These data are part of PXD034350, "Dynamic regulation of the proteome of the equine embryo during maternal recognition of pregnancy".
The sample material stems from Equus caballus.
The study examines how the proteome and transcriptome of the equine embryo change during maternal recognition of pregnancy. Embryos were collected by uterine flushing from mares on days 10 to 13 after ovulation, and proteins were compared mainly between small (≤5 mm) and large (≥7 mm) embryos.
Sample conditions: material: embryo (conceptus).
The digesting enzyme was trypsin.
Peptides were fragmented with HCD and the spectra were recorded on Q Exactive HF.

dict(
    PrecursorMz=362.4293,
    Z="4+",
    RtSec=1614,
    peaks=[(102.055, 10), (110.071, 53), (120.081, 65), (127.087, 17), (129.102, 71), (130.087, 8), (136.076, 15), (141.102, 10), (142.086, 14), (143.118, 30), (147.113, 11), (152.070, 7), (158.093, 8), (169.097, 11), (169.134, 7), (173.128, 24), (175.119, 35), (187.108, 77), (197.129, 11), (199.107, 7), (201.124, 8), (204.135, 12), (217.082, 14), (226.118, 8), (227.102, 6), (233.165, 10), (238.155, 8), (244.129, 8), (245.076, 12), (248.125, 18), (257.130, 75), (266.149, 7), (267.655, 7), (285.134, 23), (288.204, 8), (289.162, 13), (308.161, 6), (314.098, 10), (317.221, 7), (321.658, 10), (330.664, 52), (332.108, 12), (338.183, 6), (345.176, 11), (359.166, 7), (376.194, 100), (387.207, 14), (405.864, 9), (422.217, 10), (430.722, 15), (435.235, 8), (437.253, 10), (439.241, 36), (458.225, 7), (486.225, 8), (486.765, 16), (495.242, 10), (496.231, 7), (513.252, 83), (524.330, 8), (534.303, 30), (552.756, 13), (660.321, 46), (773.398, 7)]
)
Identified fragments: immonium E = 102.055, immonium H = 110.071, immonium F = 120.081, y1-NH3 = 158.093, int(SL-CO) = 173.128, y1 = 175.119, a2 = 187.108, int(SL) = 201.124, int(ES) = 217.082, int(KD) = 244.129, int(DE) = 245.076, y4-H2O 2+ = 248.125, y4 2+ = 257.130, b5-H2O 2+ = 285.134, y2 = 289.162, int(DES-H2O) = 314.098, y5-H2O 2+ = 321.658, y5 2+ = 330.664, int(DES) = 332.108, y3-NH3 = 359.166, y3 = 376.194, y6 2+ = 387.207, y7 2+ = 430.722, b4 = 458.225, y8 2+ = 495.242, y4-NH3 = 496.231, y4 = 513.252, y9 2+ = 552.756, y5 = 660.321, y6 = 773.398
Call: DVKDESLFHSNR (prob. 99%)
Matched intensity: 65%
Bond coverage: 9 of 11
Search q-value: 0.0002
From protein: Epithelial cell adhesion molecule (EPCAM, F6R6Z6)
Position in protein: 216-227